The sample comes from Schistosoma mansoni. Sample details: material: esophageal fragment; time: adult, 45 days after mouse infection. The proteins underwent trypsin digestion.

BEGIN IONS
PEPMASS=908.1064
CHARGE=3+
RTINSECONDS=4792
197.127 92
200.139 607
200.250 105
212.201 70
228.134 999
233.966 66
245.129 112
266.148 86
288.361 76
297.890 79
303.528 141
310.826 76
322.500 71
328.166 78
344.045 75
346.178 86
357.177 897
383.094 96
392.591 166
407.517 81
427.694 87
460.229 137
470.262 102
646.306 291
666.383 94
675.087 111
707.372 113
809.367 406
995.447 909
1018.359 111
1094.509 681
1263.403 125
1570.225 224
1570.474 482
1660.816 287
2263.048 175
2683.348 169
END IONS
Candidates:
#1 NIEIPFTSC[+57.0215]PPATSIVWYWNGNR | 90%
Theoretical neutral mass: 2721.3010 Da
Mass error: -1.3 ppm
Protein's organism: Schistosoma mansoni
Fragment assignments: 228.134 is b2 | 995.447 is y7 | 357.177 is b3 | 1094.509 is y8 | 200.139 is a2 | 809.367 is y6 | 646.306 is y5 | 1660.816 is y14 | 460.229 is y4 | 245.129 is internal PF | 470.262 is b4 | 266.148 is internal PPA | 346.178 is y3